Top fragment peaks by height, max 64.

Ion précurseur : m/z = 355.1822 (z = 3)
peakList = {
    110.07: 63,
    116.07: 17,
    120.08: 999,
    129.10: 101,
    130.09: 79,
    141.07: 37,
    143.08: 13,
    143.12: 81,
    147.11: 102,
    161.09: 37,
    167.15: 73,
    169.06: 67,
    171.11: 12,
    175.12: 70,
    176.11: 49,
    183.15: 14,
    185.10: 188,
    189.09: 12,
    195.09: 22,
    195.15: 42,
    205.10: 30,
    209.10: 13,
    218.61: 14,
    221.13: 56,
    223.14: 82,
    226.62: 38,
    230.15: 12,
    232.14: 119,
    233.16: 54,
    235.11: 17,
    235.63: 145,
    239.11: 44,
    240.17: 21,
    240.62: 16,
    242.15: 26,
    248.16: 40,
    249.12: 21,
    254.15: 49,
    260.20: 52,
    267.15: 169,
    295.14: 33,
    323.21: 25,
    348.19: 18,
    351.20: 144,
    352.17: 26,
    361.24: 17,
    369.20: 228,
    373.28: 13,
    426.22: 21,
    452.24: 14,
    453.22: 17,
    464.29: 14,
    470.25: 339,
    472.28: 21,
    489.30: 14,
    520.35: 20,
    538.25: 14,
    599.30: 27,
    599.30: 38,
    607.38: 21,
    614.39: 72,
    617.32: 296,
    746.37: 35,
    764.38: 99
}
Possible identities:
* EGLFFTHGR (confidence 99%)
Modified residues: none; Formula: C49H70N14O13; Calculated mass: 1062.5247 Da; Matched intensity: 69%; Bond coverage: 6 of 8; From protein: Motile sperm domain-containing protein 2-like (LOC118281058, A0A2H1WZP6); Species: Spodoptera frugiperda; Observed mass: 1062.525 Da; Order taken from the database: E1-L3
Peak annotations: 110.07 -> Imm-H, 120.08 -> Imm-F, 143.12 -> internal GL-CO, 169.06 -> b2-H2O, 171.11 -> internal GL, 175.12 -> y1, 185.10 -> y3 2+, 195.09 -> internal HG, 221.13 -> internal FT-CO, 226.62 -> y4-H2O 2+, 232.14 -> y2, 235.63 -> y4 2+, 239.11 -> internal TH, 249.12 -> internal FT, 267.15 -> internal FF-CO, 295.14 -> internal FF, 352.17 -> y3-NH3, 369.20 -> y3, 452.24 -> y4-H2O, 453.22 -> y4-NH3, 470.25 -> y4, 599.30 -> y5-H2O, 617.32 -> y5, 746.37 -> y6-H2O, 764.38 -> y6

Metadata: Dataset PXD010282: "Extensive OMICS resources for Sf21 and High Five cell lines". Organisms in this study: Spodoptera frugiperda and Trichoplusia ni. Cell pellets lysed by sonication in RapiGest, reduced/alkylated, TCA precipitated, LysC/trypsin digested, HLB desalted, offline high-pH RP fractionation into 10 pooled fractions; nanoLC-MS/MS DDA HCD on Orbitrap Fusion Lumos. Sample details: strain: Sf21; material: cells; extract: tryptic peptides, high pH reversed-phase prefractionated; method: MaxQuant Andromeda peak list, HCD FTMS. Cleaved with trypsin. Note that fragments of known charge are reported as if singly charged.